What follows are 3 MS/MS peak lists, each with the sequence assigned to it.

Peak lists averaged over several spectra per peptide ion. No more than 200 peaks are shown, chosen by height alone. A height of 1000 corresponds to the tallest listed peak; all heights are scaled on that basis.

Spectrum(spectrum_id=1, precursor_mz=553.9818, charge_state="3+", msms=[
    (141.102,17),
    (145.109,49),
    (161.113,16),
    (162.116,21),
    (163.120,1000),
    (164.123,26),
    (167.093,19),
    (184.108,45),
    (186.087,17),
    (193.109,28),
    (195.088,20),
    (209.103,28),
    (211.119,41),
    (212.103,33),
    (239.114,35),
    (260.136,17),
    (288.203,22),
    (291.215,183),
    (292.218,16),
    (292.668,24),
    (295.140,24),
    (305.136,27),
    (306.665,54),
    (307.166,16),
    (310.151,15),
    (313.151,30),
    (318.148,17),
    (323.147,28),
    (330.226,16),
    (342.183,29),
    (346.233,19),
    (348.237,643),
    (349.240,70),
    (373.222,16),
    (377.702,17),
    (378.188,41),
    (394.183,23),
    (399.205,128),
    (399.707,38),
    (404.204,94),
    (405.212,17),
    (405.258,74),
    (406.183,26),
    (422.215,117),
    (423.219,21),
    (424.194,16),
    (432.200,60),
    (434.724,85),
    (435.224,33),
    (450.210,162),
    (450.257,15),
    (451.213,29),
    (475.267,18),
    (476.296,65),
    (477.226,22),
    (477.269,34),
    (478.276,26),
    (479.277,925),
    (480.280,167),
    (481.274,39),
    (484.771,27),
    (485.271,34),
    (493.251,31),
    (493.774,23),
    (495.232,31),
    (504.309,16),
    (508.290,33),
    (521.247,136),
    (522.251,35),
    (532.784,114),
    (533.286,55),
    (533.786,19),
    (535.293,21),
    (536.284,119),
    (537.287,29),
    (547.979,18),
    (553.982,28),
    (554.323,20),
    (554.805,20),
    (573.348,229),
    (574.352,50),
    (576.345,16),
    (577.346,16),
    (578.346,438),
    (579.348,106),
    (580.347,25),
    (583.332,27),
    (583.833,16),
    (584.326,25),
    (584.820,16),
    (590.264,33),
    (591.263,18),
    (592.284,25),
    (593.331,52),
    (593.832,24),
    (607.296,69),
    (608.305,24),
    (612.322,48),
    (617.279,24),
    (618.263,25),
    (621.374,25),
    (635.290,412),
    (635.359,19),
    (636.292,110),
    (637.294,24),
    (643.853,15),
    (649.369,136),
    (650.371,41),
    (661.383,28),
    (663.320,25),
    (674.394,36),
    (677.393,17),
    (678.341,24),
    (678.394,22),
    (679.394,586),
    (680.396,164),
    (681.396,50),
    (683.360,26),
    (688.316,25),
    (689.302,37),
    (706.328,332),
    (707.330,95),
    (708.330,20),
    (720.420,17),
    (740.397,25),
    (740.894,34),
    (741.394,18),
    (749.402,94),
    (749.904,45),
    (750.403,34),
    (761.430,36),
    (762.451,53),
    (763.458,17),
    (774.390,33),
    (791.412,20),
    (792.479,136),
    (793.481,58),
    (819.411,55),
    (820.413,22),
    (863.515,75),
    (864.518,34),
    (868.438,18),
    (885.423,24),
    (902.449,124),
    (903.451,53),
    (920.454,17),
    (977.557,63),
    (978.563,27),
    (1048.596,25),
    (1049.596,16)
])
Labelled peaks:
m/z 291.22: y1 +K(itraq4)
m/z 348.24: y2 +G
m/z 405.26: y3 +G
m/z 476.30: y4 +A
m/z 573.35: y5 +P
m/z 674.39: y6 +T
m/z 761.43: y7 +S
m/z 260.14: b1 +(itraq4)-D
m/z 373.22: b2 +I
m/z 536.28: b3 +Y
m/z 649.37: b4 +I
m/z 762.45: b5 +I
m/z 450.26: b6²⁺ +H
m/z 493.77: b7²⁺ +S
m/z 330.23: y2-H2O
m/z 635.36: y11-H2O²⁺
m/z 484.77: b7-H2O²⁺
m/z 535.29: b8-H2O²⁺
m/z 508.29: a3
m/z 621.37: a4
m/z 547.98: parent-H2O³⁺
m/z 553.98: parent³⁺
m/z 186.09: int AGG
m/z 145.11: intact tag
m/z 292.22: y1 M+1
m/z 349.24: y2 M+1
m/z 537.29: b3 M+1
m/z 554.32: parent³⁺ M+1
m/z 574.35: y5 M+1
m/z 650.37: b4 M+1
m/z 763.46: b5 M+1
Call: (itraq4)-DIYIIHSTPAGGK(itraq4) (99%)

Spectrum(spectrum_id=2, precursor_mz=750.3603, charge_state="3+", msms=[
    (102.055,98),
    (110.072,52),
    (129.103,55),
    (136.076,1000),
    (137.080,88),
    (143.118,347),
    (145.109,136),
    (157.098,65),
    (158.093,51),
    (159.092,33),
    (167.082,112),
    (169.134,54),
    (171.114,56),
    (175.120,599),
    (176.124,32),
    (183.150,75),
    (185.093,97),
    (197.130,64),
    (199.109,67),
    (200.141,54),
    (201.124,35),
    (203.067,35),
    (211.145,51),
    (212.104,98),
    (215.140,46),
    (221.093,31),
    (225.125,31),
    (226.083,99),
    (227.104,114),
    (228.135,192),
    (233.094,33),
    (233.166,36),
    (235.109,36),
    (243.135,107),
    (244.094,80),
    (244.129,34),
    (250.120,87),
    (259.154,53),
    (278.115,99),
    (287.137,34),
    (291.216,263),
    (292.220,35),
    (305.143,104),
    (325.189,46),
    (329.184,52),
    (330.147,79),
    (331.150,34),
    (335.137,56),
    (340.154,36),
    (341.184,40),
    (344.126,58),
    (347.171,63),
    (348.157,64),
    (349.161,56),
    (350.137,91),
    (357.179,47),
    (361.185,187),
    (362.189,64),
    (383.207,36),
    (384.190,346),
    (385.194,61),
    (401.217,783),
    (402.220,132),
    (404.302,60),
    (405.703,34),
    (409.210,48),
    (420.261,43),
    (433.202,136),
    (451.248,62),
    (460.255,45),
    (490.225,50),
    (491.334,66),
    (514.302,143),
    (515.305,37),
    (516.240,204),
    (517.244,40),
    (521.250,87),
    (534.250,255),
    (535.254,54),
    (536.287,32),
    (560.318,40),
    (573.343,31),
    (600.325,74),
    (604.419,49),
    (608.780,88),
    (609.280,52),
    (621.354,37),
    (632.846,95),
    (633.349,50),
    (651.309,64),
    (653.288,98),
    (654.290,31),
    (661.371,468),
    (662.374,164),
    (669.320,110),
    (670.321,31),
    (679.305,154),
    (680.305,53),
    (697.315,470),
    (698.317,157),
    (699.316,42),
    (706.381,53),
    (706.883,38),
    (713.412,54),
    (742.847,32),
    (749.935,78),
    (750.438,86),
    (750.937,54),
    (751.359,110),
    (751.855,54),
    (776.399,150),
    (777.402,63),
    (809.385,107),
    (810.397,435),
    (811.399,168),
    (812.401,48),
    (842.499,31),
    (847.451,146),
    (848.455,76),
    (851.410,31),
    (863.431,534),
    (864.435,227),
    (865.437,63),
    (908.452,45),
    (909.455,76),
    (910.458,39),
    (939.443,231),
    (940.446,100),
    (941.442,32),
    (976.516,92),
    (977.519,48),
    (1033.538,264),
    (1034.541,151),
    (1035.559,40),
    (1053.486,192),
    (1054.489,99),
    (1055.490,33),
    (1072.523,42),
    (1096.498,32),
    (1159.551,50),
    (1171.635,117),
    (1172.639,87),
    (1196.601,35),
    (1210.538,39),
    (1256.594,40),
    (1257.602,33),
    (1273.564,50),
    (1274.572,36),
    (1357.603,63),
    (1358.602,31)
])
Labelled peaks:
m/z 175.12: y1 +R
m/z 401.22: y3 +PE
m/z 514.30: y4 +I
m/z 661.37: y5 +F
m/z 776.40: y6 +D
m/z 863.43: y7 +S
m/z 976.52: y8 +I
m/z 1033.54: y9 +G
m/z 1196.60: y10 +Y
m/z 305.14: b1 +(itraq4)-C(cam)
m/z 433.20: b2 +Q
m/z 534.25: b3 +T
m/z 697.32: b4 +Y
m/z 810.40: b5 +L
m/z 939.44: b6 +E
m/z 1053.49: b7 +N
m/z 1273.56: b9 +YG
m/z 158.09: y1-NH3
m/z 287.14: y2-NH3
m/z 383.21: y3-H2O
m/z 384.19: y3-NH3
m/z 516.24: b3-H2O
m/z 679.31: b4-H2O
m/z 669.32: a4
m/z 143.12: int GI-CO
m/z 171.11: int GI
m/z 183.15: int IP-CO
m/z 199.11: int PE-CO
m/z 201.12: int IS
m/z 203.07: int SD
m/z 211.15: int IP
m/z 215.14: int LE-CO
m/z 221.09: int YG
m/z 225.13: int LE-H2O
m/z 226.08: int EN-H2O
m/z 227.10: int PE
m/z 243.14: int LE
m/z 244.09: int EN
m/z 250.12: int NY-CO
m/z 278.12: int NY
m/z 335.14: int NYG
m/z 350.14: int SDF
m/z 357.18: int LEN
m/z 102.06: Imm-E
m/z 136.08: Imm-Y
m/z 145.11: intact tag
m/z 137.08: Imm-Y M+1
m/z 176.12: y1 M+1
m/z 385.19: y3-NH3 M+1
m/z 402.22: y3 M+1
m/z 515.31: y4 M+1
m/z 517.24: b3-H2O M+1
m/z 535.25: b3 M+1
m/z 662.37: y5 M+1
m/z 670.32: a4 M+1
m/z 680.31: b4-H2O M+1
m/z 698.32: b4 M+1
m/z 699.32: b4 M+2
m/z 777.40: y6 M+1
m/z 811.40: b5 M+1
m/z 812.40: b5 M+2
m/z 864.44: y7 M+1
m/z 865.44: y7 M+2
m/z 940.45: b6 M+1
m/z 941.44: b6 M+2
m/z 977.52: y8 M+1
m/z 1034.54: y9 M+1
m/z 1035.56: y9 M+2
m/z 1054.49: b7 M+1
m/z 1055.49: b7 M+2
m/z 1274.57: b9 M+1
Call: (itraq4)-C(cam)QTYLENYGISDFIPER (99%)

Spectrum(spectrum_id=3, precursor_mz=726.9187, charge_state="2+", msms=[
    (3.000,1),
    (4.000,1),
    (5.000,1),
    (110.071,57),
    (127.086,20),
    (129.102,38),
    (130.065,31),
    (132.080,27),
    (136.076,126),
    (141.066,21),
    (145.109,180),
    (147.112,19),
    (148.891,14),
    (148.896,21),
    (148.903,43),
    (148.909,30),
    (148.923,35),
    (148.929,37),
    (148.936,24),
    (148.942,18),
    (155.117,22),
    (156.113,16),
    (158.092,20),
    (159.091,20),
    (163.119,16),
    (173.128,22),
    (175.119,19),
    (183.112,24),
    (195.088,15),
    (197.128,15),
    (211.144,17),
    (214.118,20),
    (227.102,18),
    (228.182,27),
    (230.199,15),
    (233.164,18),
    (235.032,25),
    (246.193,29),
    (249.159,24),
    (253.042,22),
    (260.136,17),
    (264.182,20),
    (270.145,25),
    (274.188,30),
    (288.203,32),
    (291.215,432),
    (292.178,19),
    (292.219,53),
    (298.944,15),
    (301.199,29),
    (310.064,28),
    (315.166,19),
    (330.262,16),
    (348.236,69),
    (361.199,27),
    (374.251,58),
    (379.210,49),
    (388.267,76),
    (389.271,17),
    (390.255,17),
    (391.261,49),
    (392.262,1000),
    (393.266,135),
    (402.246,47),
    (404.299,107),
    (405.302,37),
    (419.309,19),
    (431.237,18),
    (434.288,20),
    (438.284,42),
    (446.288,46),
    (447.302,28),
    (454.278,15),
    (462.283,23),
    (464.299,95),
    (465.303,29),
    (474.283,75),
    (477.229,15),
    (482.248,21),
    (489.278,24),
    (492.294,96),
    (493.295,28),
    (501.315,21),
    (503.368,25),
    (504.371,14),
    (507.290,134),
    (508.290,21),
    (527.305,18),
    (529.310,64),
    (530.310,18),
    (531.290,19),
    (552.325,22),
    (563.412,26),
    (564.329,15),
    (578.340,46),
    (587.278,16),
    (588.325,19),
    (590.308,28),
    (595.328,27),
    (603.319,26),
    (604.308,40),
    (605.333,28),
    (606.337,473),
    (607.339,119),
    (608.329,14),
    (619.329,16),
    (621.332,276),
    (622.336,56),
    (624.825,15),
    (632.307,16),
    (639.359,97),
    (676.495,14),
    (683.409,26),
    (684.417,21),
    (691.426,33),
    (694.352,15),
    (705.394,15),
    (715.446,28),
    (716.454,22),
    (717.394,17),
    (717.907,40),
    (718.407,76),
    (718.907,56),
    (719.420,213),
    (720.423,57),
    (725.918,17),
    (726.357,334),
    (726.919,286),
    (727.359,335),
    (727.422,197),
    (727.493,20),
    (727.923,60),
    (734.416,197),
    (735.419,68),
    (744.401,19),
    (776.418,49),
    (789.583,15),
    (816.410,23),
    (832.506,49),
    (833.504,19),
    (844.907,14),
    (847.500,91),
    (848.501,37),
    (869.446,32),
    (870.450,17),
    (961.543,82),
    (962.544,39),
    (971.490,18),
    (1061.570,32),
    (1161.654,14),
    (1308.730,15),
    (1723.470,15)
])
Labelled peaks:
m/z 291.22: y1 +K(itraq4)
m/z 392.26: y2 +T
m/z 507.29: y3 +D
m/z 621.33: y4 +N
m/z 734.42: y5 +L
m/z 847.50: y6 +L
m/z 961.54: y7 +N
m/z 1161.65: y9 +SL
m/z 292.18: b1 +(itraq4)-F
m/z 379.21: b2 +S
m/z 492.29: b3 +L
m/z 606.34: b4 +N
m/z 719.42: b5 +L
m/z 832.51: b6 +L
m/z 1061.57: b8 +ND
m/z 274.19: y1-NH3
m/z 374.25: y2-H2O
m/z 489.28: y3-H2O
m/z 603.32: y4-H2O
m/z 604.31: y4-NH3
m/z 717.39: y5-NH3
m/z 361.20: b2-H2O
m/z 474.28: b3-H2O
m/z 588.33: b4-H2O
m/z 264.18: a1
m/z 464.30: a3
m/z 578.34: a4
m/z 691.43: a5
m/z 717.91: parent-H2O²⁺
m/z 718.41: parent-NH3²⁺
m/z 726.92: parent²⁺
m/z 315.17: int SLN
m/z 145.11: intact tag
m/z 292.22: y1 M+1
m/z 393.27: y2 M+1
m/z 465.30: a3 M+1
m/z 493.30: b3 M+1
m/z 508.29: y3 M+1
m/z 607.34: b4 M+1
m/z 622.34: y4 M+1
m/z 718.91: parent-NH3²⁺ M+1
m/z 720.42: b5 M+1
m/z 727.42: parent²⁺ M+1
m/z 727.92: parent²⁺ M+2
m/z 735.42: y5 M+1
m/z 833.50: b6 M+1
m/z 848.50: y6 M+1
m/z 962.54: y7 M+1
Call: (itraq4)-FSLNLLNDTK(itraq4) (99%)

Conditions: Taxonomy: Plasmodium falciparum. The method of fragmentation was HCD.